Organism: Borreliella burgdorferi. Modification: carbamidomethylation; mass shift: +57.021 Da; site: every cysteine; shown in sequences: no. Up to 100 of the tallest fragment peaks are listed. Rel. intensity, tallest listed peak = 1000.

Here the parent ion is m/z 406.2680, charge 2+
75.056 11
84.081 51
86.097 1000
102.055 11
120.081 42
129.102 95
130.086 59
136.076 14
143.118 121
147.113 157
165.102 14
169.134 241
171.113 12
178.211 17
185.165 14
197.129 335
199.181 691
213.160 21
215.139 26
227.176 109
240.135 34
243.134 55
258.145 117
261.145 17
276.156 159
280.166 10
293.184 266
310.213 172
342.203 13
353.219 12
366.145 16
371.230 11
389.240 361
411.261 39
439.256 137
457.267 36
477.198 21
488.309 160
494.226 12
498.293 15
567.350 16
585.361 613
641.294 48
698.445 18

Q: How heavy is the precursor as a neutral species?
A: It comes to 810.521 Da, via (m/z − 1.00728) × 2.

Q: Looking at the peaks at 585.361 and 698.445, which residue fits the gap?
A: The step is 113.084; leucine or isoleucine (L/I) has residue mass 113.084 and matches it.

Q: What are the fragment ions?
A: y(1) +K 147.113 | y(4) +N(deam)LL 488.309 | y(5) +P 585.361 | y(5)^2 293.184 | y(6) +I 698.445 | b(2) +II 227.176 | b(4) +PN(deam) 439.256 | y(1)-H2O 129.102 | y(1)-NH3 130.086 | a(2) 199.181 | a(4) 411.261 | internal-N(deam)LL 342.203 | imm(K-NH3) 84.081 | imm(L/I) 86.097

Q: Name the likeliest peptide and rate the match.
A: IIPN(deam)LLK (confidence 0.99)

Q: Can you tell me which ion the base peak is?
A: At m/z 86.097: imm(L/I), corresponding to the immonium ion of leucine or isoleucine.